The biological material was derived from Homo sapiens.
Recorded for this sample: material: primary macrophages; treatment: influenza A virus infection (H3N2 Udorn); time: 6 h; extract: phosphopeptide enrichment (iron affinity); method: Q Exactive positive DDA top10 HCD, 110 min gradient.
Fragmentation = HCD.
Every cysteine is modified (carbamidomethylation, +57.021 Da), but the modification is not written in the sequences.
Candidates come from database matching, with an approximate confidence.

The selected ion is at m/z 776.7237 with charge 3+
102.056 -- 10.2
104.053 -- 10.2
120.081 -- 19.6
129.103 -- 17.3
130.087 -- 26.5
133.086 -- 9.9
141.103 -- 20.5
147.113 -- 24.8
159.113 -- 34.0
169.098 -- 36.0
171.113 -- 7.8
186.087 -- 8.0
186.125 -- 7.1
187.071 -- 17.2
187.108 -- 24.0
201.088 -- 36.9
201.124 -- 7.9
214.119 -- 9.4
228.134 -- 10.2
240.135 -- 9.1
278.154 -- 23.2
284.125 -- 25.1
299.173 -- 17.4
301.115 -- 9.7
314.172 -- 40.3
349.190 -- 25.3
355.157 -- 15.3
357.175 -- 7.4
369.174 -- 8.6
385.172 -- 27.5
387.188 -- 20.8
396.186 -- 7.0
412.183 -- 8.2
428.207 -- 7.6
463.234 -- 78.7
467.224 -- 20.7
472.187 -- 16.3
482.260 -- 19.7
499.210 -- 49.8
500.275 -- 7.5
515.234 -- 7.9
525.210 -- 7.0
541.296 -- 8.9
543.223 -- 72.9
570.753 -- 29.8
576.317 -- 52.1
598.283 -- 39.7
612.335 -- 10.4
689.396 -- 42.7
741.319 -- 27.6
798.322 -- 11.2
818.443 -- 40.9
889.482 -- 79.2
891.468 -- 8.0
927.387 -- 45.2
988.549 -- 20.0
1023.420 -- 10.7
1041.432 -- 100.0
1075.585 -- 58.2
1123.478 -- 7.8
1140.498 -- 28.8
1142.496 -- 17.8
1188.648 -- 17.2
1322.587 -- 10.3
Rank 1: APAN[Deamidated]GMPTGENVISVAELINAMK
Conf.: 0.98
Elemental formula: C99H166N26O34S2; Mass error: -0.4 ppm; Matched intensity: 82%; Protein: Mitochondrial proton/calcium exchanger protein (LETM1, O95202); Position in protein: 636-658; Organism: Homo sapiens; Precursor neutral mass: 2327.149 Da
Fragment annotation: 1041.432: b11; 889.482: y8; 463.234: y4; 543.223: b6; 1075.585: y10; 576.317: y5; 927.387: b10; 689.396: y6; 818.443: y7; 314.172: AEL internal; 598.283: PTGENV internal; 201.088: AE internal; 169.098: b2; 159.113: SV-28 internal; 1140.498: b12; 741.319: b8; 385.172: PTGE internal; 130.087: y1-17; 349.190: y3; 284.125: PAN[Deamidated] internal; 147.113: y1; 187.108: SV internal; 278.154: y2; 387.188: SVAE internal; 141.103: a2; 988.549: y9; 299.173: INA internal; 129.103: y1-18; 187.071: AN[Deamidated] internal; 472.187: PAN[Deamidated]GM internal; 355.157: b4; 1023.420: b11-18; 102.056: imm. E; 104.053: imm. M; 228.134: IN internal; 301.115: GEN internal; 214.119: NV internal; 240.135: b3; 412.183: b5; 186.087: NA internal; 201.124: IS internal; 171.113: VA internal; 1123.478: b12-17; 186.125: NV-28 internal; 525.210: b6-18